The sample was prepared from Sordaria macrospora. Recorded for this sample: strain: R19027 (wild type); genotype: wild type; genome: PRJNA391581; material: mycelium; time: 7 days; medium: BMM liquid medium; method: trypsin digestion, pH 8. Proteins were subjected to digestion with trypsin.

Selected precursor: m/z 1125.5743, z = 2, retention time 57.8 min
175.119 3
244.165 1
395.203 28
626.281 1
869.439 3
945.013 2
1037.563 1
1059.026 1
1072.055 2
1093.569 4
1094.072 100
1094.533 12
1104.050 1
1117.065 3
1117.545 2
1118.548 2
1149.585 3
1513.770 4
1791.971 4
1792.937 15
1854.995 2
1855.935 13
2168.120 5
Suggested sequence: GAM(+15.99)SPLFPAGRPSQILTDGYR
Estimated probability: 60%
Precursor neutral mass: 2249.134 Da
Interpreted peaks: 395.20 y3, 1855.94 b18, 1513.77 y14-NH3, 1093.57 precursor-CH4SO++, 1117.07 precursor-NH3++, 1149.59 y10, 175.12 y1